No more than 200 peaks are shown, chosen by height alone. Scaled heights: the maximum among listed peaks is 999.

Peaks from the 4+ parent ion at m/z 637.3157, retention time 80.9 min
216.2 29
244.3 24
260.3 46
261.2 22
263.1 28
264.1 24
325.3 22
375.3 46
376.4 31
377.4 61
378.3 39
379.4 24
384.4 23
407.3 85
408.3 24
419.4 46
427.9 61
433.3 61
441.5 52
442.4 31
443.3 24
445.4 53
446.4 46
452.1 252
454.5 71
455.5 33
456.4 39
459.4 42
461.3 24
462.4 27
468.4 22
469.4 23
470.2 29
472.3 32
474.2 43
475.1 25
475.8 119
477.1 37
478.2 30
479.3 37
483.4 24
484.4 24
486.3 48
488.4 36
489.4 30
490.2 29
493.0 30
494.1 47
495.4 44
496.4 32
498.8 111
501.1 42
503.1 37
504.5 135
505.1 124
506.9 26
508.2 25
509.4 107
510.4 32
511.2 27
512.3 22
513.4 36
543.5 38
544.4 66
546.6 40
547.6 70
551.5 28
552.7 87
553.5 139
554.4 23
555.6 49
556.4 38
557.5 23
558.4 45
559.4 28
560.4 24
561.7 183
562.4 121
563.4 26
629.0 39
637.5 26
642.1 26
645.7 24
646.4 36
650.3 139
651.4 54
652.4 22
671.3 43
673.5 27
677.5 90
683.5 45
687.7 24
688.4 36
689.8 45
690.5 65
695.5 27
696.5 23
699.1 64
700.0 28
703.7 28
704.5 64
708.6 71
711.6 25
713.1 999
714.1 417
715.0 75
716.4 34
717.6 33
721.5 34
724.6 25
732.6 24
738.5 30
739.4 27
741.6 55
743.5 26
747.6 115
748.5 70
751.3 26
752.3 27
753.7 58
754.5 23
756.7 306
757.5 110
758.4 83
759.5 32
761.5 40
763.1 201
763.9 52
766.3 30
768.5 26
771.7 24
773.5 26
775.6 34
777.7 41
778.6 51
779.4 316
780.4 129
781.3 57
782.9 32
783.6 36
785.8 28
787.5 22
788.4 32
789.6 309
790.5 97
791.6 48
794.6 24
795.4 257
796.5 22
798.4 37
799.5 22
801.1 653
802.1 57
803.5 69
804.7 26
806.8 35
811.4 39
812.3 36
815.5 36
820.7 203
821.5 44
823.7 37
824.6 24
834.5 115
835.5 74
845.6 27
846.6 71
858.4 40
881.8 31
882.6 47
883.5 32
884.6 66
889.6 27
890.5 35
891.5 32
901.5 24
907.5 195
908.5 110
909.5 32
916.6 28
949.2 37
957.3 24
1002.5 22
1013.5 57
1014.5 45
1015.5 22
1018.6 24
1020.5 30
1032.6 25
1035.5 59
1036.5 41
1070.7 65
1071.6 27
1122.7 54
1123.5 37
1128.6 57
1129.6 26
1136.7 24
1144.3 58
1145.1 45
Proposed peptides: {"KDSKPNIVGDSDPASQQENEFLK": "99%"}
Elemental formula: C108H172N30O41
Calculated mass: 2545.2296 Da
Intensity explained: 29%
Bonds covered: 8 of 22
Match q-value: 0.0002
Organism: Bdellovibrio bacteriovorus
Precursor neutral mass: 2545.234 Da
What each peak is:
y3 407.3
y3 isotope 408.3
b13^3+ 452.1
b14^3+ 475.8
y5 650.3
y5 isotope 651.4
b13^2+ 677.5
b14^2+ 713.1
b15^2+ 756.7
y6 779.4
y6 isotope 780.4
b22^3+ 801.1
b16^2+ 820.7
y7 907.5
y7 isotope 908.5

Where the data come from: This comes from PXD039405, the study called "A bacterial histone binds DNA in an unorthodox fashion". Sample details: organism: Bdellovibrio bacteriovorus; material: cells; extract: sucrose gradient top fraction (soluble cytosolic proteins); method: LTQ Orbitrap Velos, CID, 120 min stepped gradient. The protein sample was treated with trypsin for digestion. The fragments were produced by CID. Low-resolution MS/MS; allow 0.5 m/z on fragment masses.